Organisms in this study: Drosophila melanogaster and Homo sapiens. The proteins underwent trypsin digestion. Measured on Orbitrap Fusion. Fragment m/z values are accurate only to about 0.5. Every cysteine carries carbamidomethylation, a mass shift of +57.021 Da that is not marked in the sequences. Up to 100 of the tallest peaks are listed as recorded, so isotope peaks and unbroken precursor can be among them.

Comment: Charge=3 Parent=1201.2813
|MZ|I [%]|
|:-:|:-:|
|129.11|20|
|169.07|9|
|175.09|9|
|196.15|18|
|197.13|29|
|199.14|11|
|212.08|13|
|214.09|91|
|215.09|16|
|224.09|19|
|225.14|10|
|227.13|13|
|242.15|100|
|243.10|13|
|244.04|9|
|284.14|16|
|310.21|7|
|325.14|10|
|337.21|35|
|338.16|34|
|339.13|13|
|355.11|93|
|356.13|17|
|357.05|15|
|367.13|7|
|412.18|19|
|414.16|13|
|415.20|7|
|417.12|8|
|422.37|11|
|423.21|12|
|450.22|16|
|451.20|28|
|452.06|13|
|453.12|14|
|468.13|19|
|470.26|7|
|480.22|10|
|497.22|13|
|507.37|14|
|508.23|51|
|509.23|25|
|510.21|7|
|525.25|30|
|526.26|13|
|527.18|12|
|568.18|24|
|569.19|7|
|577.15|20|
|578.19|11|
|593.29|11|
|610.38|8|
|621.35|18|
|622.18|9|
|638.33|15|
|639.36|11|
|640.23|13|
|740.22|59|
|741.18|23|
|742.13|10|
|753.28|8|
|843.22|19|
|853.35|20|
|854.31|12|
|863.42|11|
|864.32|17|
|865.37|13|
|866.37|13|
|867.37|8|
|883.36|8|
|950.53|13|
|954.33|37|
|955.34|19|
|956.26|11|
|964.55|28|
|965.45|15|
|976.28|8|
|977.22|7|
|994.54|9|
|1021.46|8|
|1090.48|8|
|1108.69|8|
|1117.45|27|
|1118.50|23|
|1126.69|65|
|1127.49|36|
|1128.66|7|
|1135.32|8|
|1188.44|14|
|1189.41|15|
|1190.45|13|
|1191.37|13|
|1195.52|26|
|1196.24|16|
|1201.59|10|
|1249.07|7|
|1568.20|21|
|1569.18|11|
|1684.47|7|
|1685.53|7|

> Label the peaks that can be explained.
175.09: y1 +R, 417.12: y3 +QN, 577.15: y4 +C, 740.22: y5 +Y, 853.35: y6 +I, 954.33: y7 +T, 1117.45: y8 +Y, 1188.44: y9 +A, 964.55: y16^2, 1021.46: y17^2 +I, 1126.69: y19^2 +PN, 1568.20: y27^2, 242.15: b2 +QI, 355.11: b3 +L, 468.13: b4 +L, 525.25: b5 +G, 638.33: b6 +I, 994.54: b9 +QDL, 224.09: b2-H2O, 337.21: b3-H2O, 450.22: b4-H2O, 451.20: b4-NH3, 508.23: b5-NH3, 621.35: b6-NH3, 863.42: b8-H2O, 1090.48: b10-NH3, 950.53: b17-H2O^2, 214.09: a2, 497.22: a5, 610.38: a6, 1195.52: precursor-H2O^3, 356.13: b3 isotope, 526.26: b5 isotope, 622.18: b6-NH3 isotope, 741.18: y5 isotope, 854.31: y6 isotope, 955.34: y7 isotope, 1118.50: y8 isotope

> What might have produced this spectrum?
QILLGIQDLLNEPNIKDPAQAEAYTIYCQNR
Reliability: 0.99
Other candidates: n/a

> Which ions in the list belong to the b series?
b2, b3, b4, b5, b6 and b9.

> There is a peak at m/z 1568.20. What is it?
Peak m/z 1568.20 -> y27^2: the last 27 residues (GIQDLLNEPNIKDPAQAEAYTIYCQNR), charge 2+.